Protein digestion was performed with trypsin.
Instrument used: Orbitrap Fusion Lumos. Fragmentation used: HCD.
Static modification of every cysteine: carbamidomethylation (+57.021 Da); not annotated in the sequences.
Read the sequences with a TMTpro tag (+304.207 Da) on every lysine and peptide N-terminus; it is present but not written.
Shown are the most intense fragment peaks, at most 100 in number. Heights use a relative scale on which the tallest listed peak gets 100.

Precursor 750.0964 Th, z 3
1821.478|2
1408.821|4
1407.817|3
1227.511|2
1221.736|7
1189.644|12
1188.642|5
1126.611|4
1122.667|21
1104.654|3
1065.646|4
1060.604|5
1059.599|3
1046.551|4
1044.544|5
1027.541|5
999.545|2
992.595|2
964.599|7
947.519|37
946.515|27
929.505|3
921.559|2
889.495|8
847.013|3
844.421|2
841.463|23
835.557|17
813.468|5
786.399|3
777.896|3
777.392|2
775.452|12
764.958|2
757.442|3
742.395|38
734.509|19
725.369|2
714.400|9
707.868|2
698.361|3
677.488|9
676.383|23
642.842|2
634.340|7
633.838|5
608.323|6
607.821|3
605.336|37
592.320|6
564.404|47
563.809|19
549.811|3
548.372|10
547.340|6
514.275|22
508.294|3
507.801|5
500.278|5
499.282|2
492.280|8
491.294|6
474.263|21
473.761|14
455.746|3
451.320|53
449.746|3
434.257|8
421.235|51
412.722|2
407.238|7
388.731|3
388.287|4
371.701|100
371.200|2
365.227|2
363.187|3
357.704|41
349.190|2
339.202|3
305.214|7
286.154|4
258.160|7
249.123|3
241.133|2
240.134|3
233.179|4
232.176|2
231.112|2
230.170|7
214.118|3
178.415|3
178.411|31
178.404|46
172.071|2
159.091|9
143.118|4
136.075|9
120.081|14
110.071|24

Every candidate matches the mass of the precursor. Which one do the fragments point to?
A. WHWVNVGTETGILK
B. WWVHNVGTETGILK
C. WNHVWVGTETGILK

The answer is C, WNHVWVGTETGILK.

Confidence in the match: 99%
Marked peaks: {"451.320": "y(1)", "564.404": "y(2)", "677.488": "y(3)", "734.509": "y(4)", "835.557": "y(5)", "964.599": "y(6)", "1065.646": "y(7)", "1122.667": "y(8)", "1221.736": "y(9)", "1407.817": "y(10)", "491.294": "b(1)", "605.336": "b(2)", "742.395": "b(3)", "371.701": "b(3)++", "841.463": "b(4)", "421.235": "b(4)++", "1027.541": "b(5)", "514.275": "b(5)++", "1126.611": "b(6)", "563.809": "b(6)++", "592.320": "b(7)++", "642.842": "b(8)++", "786.399": "b(11)++", "1104.654": "y(8)-H2O", "813.468": "y(12)-H2O++", "725.369": "b(3)-NH3", "363.187": "b(3)-NH3++", "412.722": "b(4)-NH3++", "633.838": "b(8)-H2O++", "698.361": "b(9)-H2O++", "777.392": "b(11)-H2O++", "714.400": "a(3)", "999.545": "a(5)", "258.160": "VW-CO internal", "286.154": "VW internal", "110.071": "immonium H", "159.091": "immonium W", "305.214": "intact tag", "634.340": "b(8)-H2O++ iso1", "777.896": "b(11)-H2O++ iso1", "1408.821": "y(10) iso1"}